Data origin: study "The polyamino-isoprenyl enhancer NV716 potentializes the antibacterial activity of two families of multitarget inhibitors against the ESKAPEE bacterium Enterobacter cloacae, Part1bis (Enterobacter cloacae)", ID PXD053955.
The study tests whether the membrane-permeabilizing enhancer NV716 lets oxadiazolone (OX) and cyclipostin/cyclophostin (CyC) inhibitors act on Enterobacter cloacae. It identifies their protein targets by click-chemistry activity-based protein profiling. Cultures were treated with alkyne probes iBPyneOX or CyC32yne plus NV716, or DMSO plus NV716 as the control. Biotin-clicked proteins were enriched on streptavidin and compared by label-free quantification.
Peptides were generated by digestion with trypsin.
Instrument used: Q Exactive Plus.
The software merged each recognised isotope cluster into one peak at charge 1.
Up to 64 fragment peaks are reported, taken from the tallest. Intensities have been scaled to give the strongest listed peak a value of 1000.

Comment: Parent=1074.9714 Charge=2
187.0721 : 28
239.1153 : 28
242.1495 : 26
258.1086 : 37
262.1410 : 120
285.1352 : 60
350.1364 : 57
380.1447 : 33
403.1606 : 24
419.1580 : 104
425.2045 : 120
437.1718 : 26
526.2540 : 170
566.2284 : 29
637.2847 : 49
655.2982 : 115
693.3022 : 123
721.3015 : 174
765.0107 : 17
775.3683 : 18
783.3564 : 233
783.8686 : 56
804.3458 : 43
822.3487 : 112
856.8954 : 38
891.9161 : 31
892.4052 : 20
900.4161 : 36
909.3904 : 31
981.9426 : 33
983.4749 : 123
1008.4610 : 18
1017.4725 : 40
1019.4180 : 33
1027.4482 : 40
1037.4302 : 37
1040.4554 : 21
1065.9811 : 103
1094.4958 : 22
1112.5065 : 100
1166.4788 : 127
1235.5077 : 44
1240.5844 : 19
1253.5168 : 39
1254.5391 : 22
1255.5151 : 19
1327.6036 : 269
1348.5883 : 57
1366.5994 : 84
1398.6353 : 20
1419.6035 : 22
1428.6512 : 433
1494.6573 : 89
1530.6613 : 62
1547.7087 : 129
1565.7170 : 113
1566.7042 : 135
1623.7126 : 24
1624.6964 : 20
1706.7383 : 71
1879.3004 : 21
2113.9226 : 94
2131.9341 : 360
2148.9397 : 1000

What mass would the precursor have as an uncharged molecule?
It comes to 2147.928 Da, via (m/z − 1.00728) × 2.

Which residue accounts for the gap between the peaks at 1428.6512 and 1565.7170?
The separation is 137.0658, consistent with histidine (H) at residue mass 137.0589.

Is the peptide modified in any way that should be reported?
No, there is none to report.

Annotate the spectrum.
262.1410 = y2, 425.2045 = y3, 526.2540 = y4, 655.2982 = y5, 783.3564 = y6, 983.4749 = y8, 1112.5065 = y9, 1240.5844 = y10, 1327.6036 = y11, 1428.6512 = y12, 1565.7170 = y13, 856.8954 = y14++, 900.4161 = y15++, 981.9426 = y16++, 1017.4725 = y17++, 187.0721 = b2, 350.1364 = b3, 437.1718 = b4, 721.3015 = b6, 822.3487 = b7, 909.3904 = b8, 1037.4302 = b9, 1166.4788 = b10, 1253.5168 = b11, 1366.5994 = b12, 1494.6573 = b13, 1623.7126 = b14, 637.2847 = y5-H2O, 1094.4958 = y9-H2O, 1547.7087 = y13-H2O, 1008.4610 = y17-H2O++, 419.1580 = b4-H2O, 566.2284 = b5-H2O, 804.3458 = b7-H2O, 1019.4180 = b9-H2O, 1235.5077 = b11-H2O, 1348.5883 = b12-H2O, 1706.7383 = b15-H2O, 693.3022 = a6, 1065.9811 = parent-H2O++, 2148.9397 = parent, 239.1153 = int(HT), 242.1495 = int(LQ), 258.1086 = int(QE), 285.1352 = int(FH), 380.1447 = int(TYD)

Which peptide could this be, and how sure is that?
DAYSFHTSQESLQETYDK (near certain, 99%)

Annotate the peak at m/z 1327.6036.
m/z 1327.6036 = y11; the last 11 residues (SQESLQETYDK), charge 1+.

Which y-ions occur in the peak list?
y2, y3, y4, y5, y6, y8, y9, y10, y11, y12, y13, y14, y15, y16 and y17.

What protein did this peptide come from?
Proline--tRNA ligase (proS, A0ABD0BY45), residues 159 to 176.